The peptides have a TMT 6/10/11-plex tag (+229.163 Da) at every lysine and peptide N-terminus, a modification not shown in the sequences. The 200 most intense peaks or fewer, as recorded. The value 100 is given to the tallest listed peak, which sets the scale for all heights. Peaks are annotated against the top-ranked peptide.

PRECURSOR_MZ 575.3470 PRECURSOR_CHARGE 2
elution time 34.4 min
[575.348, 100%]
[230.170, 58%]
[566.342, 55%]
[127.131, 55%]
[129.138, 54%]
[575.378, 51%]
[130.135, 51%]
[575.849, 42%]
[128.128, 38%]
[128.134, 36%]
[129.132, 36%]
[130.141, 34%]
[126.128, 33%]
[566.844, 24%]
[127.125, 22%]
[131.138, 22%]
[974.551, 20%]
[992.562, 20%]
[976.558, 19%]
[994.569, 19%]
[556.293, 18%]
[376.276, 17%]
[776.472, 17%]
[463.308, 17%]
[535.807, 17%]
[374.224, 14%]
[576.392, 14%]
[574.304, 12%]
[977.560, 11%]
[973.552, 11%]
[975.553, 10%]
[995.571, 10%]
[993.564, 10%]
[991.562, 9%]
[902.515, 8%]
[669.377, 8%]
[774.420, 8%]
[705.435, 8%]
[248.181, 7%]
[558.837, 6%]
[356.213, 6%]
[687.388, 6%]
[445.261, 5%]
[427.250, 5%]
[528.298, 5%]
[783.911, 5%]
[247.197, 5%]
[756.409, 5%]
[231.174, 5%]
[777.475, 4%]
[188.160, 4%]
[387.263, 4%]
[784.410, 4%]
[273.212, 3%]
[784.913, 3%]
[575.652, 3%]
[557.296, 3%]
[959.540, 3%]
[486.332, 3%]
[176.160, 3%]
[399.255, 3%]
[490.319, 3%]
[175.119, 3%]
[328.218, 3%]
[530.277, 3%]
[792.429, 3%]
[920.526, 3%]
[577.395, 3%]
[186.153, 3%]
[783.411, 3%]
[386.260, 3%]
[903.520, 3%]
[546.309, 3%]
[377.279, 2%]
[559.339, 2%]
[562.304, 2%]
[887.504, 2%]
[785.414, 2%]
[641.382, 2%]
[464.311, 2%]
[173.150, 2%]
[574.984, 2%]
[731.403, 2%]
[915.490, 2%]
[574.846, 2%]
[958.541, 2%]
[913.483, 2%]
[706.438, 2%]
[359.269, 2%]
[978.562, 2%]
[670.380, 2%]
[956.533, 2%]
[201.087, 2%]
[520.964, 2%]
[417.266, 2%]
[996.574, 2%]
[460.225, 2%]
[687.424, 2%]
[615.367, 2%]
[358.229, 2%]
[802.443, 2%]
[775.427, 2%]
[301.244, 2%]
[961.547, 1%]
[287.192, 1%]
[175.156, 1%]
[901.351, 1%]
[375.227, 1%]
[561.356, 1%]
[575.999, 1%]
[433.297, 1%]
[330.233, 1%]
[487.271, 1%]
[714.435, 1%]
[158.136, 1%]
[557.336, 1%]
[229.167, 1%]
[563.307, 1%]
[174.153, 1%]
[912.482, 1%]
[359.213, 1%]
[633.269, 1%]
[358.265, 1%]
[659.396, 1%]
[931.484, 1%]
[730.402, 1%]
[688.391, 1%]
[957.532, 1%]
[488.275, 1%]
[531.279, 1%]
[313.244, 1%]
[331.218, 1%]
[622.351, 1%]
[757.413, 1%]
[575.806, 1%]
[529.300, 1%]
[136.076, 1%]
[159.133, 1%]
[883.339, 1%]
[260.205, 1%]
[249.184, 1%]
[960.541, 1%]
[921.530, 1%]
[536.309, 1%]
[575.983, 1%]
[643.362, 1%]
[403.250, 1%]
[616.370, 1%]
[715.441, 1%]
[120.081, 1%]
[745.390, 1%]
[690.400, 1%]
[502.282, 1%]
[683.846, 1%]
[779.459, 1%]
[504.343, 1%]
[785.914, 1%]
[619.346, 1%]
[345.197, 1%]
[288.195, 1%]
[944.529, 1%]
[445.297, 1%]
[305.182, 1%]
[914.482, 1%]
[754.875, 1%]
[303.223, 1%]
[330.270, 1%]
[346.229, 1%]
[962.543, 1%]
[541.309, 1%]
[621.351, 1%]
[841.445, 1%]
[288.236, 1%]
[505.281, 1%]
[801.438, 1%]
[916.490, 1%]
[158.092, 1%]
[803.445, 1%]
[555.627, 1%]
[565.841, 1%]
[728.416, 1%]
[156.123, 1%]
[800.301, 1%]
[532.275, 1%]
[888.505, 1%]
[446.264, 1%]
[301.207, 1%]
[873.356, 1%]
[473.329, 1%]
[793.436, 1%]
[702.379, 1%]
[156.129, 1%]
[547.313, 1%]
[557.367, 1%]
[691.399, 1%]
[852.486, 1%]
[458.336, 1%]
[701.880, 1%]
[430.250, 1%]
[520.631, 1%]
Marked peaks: reporter ion at 126.13; reporter ion at 127.13; reporter ion at 127.13; reporter ion at 128.13; reporter ion at 128.13; reporter ion at 129.13; reporter ion at 129.14; reporter ion at 130.14; reporter ion at 130.14; reporter ion at 131.14; cleaved tag at 230.17; cleaved tag 13C at 231.17; b1 at 287.19; a2 at 346.23; b2-H2O at 356.21; y1-H2O at 358.27; b2 at 374.22; b2 13C at 375.23; y1 at 376.28; y1 13C at 377.28; a3 at 417.27; b3-H2O at 427.25; b3 at 445.26; b3 13C at 446.26; b4-H2O at 528.30; b4-H2O 13C at 529.30; b4 at 546.31; b4 13C at 547.31; prec-H2O^2 at 566.34; prec-H2O^2 13C at 566.84; prec^2 at 575.35; b5-H2O at 641.38; b5 at 659.40; y4-H2O at 687.42; y4 at 705.44; y4 13C at 706.44; b6-H2O at 756.41; b6-H2O 13C at 757.41; b6 at 774.42; b6 13C at 775.43; y5 at 776.47; y5 13C at 777.48
Peptide: GSATLDK
Reliability: 98%
Could also be: none found
PTMs: only the fixed ones
Chemical formula: C44[13C]8H90N10[15N]2O16
Theoretical neutral mass: 1148.6807 Da
Explained intensity: 57%
Backbone bonds with an ion: 6 of 6
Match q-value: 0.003
Measured neutral mass: 1148.679 Da
Order not fixed by the main ion series: none

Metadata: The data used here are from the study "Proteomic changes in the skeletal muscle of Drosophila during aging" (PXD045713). The sample is from Drosophila melanogaster. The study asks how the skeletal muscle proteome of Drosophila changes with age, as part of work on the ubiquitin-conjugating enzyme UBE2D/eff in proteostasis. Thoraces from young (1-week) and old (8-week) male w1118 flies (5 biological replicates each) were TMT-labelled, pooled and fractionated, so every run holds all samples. The sample: run type: fraction series; strain: w1118; material: thorax (skeletal muscle), male; mixed conditions: age 1 week and 8 weeks; fraction: 13. Digested with trypsin. The spectra come from Orbitrap Fusion, and fragmentation was by HCD.